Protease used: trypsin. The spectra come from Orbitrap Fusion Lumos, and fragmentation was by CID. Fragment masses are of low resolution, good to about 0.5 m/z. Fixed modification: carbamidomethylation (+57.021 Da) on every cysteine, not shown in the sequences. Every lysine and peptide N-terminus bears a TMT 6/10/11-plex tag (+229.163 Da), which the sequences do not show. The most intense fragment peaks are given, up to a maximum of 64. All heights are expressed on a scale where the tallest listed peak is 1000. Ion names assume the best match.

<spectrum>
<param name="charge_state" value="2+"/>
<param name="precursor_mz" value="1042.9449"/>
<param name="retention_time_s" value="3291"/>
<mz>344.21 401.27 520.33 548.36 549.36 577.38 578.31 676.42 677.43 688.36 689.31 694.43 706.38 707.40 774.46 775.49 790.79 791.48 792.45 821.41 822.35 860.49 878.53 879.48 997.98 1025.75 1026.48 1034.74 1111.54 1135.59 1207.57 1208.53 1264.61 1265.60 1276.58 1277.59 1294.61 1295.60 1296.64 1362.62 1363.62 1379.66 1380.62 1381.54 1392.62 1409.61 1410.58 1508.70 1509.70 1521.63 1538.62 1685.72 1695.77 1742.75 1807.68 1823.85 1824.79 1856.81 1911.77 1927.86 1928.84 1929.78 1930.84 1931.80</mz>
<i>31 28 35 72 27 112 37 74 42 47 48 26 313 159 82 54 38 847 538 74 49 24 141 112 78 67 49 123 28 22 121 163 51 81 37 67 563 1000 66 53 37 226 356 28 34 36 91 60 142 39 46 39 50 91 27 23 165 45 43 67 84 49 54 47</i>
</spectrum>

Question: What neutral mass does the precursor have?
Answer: Take the m/z, subtract 1.00728, multiply what remains by 2, and you get 2083.875 Da.

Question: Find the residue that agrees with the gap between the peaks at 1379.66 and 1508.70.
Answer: The spacing of 129.04 matches glutamate (E), whose residue mass is 129.04.

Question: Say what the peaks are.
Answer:
344.21: b1
401.27: b2
520.33: a3
548.36: b3
549.36: b3 13C
577.38: y4
578.31: y4 13C
676.42: b4
677.43: b4 13C
688.36: y5-18
689.31: y5-17
706.38: y5
707.40: y5 13C
774.46: b5-17
775.49: b5-17 13C
791.48: b5
792.45: b5 13C
821.41: y6
822.35: y6 13C
860.49: b6-18
878.53: b6
1034.74: prec-17^2
1135.59: b8
1207.57: y9
1264.61: b9
1276.58: y10-18
1277.59: y10-17
1294.61: y10
1362.62: b10-17
1363.62: b10-17 13C
1379.66: b10
1392.62: y11-17
1409.61: y11
1508.70: b11
1823.85: b13

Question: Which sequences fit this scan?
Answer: NGFQDSPCEDEWESR (confidence 0.99)

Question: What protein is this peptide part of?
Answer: WAS/WASL-interacting protein family member 1 (WIPF1, O43516), residues 439 to 453.

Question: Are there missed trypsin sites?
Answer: It has none.